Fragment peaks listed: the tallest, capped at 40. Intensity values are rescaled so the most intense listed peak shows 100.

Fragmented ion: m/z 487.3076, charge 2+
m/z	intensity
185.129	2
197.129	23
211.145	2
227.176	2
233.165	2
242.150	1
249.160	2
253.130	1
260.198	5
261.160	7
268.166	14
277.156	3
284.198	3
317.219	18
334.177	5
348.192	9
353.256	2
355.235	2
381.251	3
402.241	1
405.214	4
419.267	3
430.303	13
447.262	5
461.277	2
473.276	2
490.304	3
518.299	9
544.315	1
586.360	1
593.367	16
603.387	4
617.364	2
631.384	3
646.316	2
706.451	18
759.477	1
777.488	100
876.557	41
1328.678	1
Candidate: PVALYLGLK 99%
Modified residues: none
Chemical formula: C48H80N10O11
Cleavages seen: 7 of 8
Species: Saccharomyces cerevisiae
Termini: one end was not made by the enzyme
Residues whose order the peaks leave open: L8-K9
Identified fragments: int(AL) 185.13, b2 197.13, int(LY-CO) 249.16, y2 260.20, b3 268.17, int(LY) 277.16, int(VAL) 284.20, y3 317.22, int(YLG) 334.18, int(ALY) 348.19, a4 353.26, b4 381.25, y4 430.30, int(VALY) 447.26, int(ALYL) 461.28, b5 544.32, y5 593.37, y6 706.45, y7 777.49, y8 876.56

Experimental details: The sample material stems from Saccharomyces cerevisiae. Strep-Tactin affinity pull-down eluates reduced (TCEP), alkylated (IAA), S-trap tryptic digestion, OASIS desalting; nano-LC C18 (50 cm) 90 min gradient, data-dependent HCD on Orbitrap Fusion Lumos. Sample conditions: material: affinity pull-down eluate. enzyme=trypsin. Acquisition was done on Orbitrap Fusion Lumos. Fragment m/z values are singly charged equivalents where a charge could be assigned, and as recorded otherwise.